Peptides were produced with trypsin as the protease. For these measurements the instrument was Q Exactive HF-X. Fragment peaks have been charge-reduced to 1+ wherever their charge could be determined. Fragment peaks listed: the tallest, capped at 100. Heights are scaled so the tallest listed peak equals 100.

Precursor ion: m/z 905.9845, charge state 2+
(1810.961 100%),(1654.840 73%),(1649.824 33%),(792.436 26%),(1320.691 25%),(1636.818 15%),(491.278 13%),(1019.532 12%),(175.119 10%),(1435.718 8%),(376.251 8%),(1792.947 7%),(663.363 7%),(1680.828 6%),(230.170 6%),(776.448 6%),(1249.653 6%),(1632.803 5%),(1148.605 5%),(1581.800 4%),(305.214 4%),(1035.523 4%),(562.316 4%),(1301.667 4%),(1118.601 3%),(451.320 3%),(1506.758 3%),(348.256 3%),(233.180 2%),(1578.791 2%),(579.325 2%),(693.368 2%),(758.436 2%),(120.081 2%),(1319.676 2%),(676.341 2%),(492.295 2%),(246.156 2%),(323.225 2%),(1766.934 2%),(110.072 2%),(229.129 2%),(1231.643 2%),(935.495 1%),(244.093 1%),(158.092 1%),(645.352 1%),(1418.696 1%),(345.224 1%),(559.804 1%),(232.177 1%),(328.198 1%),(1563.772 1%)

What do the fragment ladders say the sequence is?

The precursor at m/z 905.9845 with charge 2+ has a neutral mass of 1809.954 Da.

y series from the C-terminal end, starting value H2O + H+ (19.018):
y1 175.119: +156.101 = R
y2 246.156: +71.037 = A
y3 345.224: +99.068 = V
y4 492.295: +147.071 = F
y5 579.325: +87.030 = S
y6 693.368: +114.043 = N
y7 792.436: +99.068 = V
y9 1035.523: +243.087 = a gap, perhaps D + Q, or E + N, or G + W
y10 1148.605: +113.082 = L/I
y11 1249.653: +101.048 = T
y12 1320.691: +71.038 = A
y13 1435.718: +115.027 = D
The whole peptide (MH+) lies 375.24 above the last y ion, matching A with the terminal +304.21

The b-ion series, read from the N-terminus, with a start of 1.007 (one proton):
b1 376.251: +375.244 = A with the terminal +304.21
b2 491.278: +115.027 = D
b3 562.316: +71.038 = A
b4 663.363: +101.047 = T
b5 776.448: +113.085 = L/I
b7 1019.532: +243.084 = a gap, perhaps D + Q, or E + N, or G + W
b8 1118.601: +99.069 = V
b10 1319.676: +201.075 = a gap, perhaps N + S

Partial sequence: (+304.21)-ADATL<gap 243.084>VNSFVAR. Each L may be isoleucine.

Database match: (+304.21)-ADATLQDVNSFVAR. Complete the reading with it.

The gap of 243.084 is QD, calculated 243.086.
Total: 1809.955 Da calculated, 1809.954 Da from the precursor.

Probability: 99%
Fragment annotation: 120.081 -> imm. F | 158.092 -> y1-NH3 | 175.119 -> y1 | 229.129 -> y2-NH3 | 244.093 -> internal QD | 246.156 -> y2 | 305.214 -> whole tag | 328.198 -> y3-NH3 | 345.224 -> y3 | 348.256 -> a1 | 376.251 -> b1 | 491.278 -> b2 | 492.295 -> y4 | 562.316 -> b3 | 579.325 -> y5 | 645.352 -> b4-H2O | 663.363 -> b4 | 676.341 -> y6-NH3 | 693.368 -> y6 | 758.436 -> b5-H2O | 776.448 -> b5 | 792.436 -> y7 | 1019.532 -> b7 | 1035.523 -> y9 | 1118.601 -> b8 | 1148.605 -> y10 | 1231.643 -> y11-H2O | 1249.653 -> y11 | 1301.667 -> b10-H2O | 1319.676 -> b10 | 1320.691 -> y12 | 1418.696 -> y13-NH3 | 1435.718 -> y13 | 1810.961 -> p